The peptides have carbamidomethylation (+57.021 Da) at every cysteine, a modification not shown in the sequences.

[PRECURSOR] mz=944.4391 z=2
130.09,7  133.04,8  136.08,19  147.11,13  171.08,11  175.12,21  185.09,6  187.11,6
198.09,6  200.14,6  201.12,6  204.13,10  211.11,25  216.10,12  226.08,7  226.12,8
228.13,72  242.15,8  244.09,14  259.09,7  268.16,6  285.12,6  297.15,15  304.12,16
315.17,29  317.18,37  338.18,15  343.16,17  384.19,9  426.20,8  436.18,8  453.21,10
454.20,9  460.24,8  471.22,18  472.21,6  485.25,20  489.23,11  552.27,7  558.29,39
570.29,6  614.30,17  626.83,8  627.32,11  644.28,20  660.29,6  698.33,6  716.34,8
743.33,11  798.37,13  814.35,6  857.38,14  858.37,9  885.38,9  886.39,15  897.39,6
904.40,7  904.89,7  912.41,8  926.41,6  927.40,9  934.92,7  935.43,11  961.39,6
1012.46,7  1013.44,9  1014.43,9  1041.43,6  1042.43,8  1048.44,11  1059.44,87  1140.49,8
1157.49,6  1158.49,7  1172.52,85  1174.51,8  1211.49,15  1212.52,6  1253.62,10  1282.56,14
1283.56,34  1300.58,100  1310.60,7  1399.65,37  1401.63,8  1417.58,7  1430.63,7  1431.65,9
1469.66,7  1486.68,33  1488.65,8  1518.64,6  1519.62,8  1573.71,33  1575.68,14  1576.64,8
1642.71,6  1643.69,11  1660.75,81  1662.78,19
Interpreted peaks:
| m/z | ion |
|---|---|
| 136.08 | immonium Y |
| 175.12 | y1 |
| 187.11 | int(SV) |
| 198.09 | int(QS-H2O) |
| 200.14 | a2 |
| 211.11 | b2-NH3 |
| 216.10 | int(QS) |
| 226.08 | int(NE-H2O) |
| 228.13 | b2 |
| 242.15 | int(QL) |
| 244.09 | int(NE) |
| 259.09 | int(EE) |
| 297.15 | b3-H2O |
| 315.17 | b3 |
| 338.18 | y2 |
| 384.19 | b4-H2O |
| 471.22 | b5-H2O |
| 472.21 | b5-NH3 |
| 485.25 | y3 |
| 489.23 | b5 |
| 570.29 | b6-H2O |
| 614.30 | y4 |
| 743.33 | y5 |
| 857.38 | y6 |
| 886.39 | y15-NH3(2+) |
| 926.41 | y7-H2O |
| 935.43 | precursor-H2O(2+) |
| 1041.43 | y8-H2O |
| 1042.43 | y8-H2O iso1 |
| 1059.44 | y8 |
| 1172.52 | y9 |
| 1282.56 | y10-H2O |
| 1283.56 | y10-NH3 |
| 1300.58 | y10 |
| 1399.65 | y11 |
| 1469.66 | y12-NH3 |
| 1486.68 | y12 |
| 1573.71 | y13 |
| 1660.75 | y14 |
Possible identities:
#1 VQSSSVQLDSNEEFYR [firm]
PTMs: none | Molecular formula: C80H122N22O31 | Monoisotopic mass: 1886.8646 Da | Explained intensity: 61% | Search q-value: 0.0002 | Stretches of unproven order: V1-Q2, D9-S10

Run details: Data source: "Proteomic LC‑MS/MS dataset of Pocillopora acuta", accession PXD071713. organism=Pocillopora acuta. The sample: material: whole larvae (pool of 10); time: stage 4 settler. Enzyme: trypsin. Setup: Q Exactive HF, HCD.